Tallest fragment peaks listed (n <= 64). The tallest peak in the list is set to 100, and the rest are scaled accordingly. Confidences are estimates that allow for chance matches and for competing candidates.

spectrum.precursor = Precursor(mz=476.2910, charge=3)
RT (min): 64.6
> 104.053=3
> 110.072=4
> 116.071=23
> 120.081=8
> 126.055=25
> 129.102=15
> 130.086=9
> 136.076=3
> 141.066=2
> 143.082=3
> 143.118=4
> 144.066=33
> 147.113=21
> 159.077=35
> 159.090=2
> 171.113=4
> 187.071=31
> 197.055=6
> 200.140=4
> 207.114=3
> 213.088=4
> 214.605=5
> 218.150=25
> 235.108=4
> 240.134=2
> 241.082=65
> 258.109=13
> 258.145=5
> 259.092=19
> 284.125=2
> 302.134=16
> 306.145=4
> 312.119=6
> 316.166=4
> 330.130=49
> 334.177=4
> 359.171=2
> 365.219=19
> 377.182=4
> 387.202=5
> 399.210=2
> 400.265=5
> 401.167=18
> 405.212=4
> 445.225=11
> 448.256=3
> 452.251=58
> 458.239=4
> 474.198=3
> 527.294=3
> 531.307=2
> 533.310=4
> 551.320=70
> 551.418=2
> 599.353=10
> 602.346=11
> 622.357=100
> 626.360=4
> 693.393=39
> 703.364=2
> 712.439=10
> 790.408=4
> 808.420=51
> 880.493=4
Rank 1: LTRLDILAMPRK
Probability correct: 0.90
Modified residues: none
Molecular formula: C63H115N19O16S
Explained intensity: 9%
Cleavages seen: 6 of 11
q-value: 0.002
Source protein: Centrosomal protein of 170 kDa protein B (Cep170b, Q80U49)
Location: 1151-1162
Taxon: Mus musculus
Residues the ladder does not order: L1-D5, P10-R11
Fragment ions:
104.05,immonium M
129.10,y1-H2O
130.09,y1-NH3
147.11,y1
400.27,y3
531.31,y4
599.35,b5
602.35,y5
712.44,b6

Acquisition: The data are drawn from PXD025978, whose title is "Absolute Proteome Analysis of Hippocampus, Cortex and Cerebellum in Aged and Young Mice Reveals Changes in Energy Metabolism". In terms of species, the sample is from Mus musculus. Brain regions lysed in SDS; MED FASP digestion with LysC then trypsin without cysteine alkylation; LC-MS/MS on Q Exactive HF; MaxQuant analysis with total protein approach quantification. Conditions of this sample: strain: C57BL/10J; extract: SDS lysate, MED FASP LysC and trypsin digest. The peptides result from digestion with trypsin. These are HCD spectra acquired on Q Exactive HF.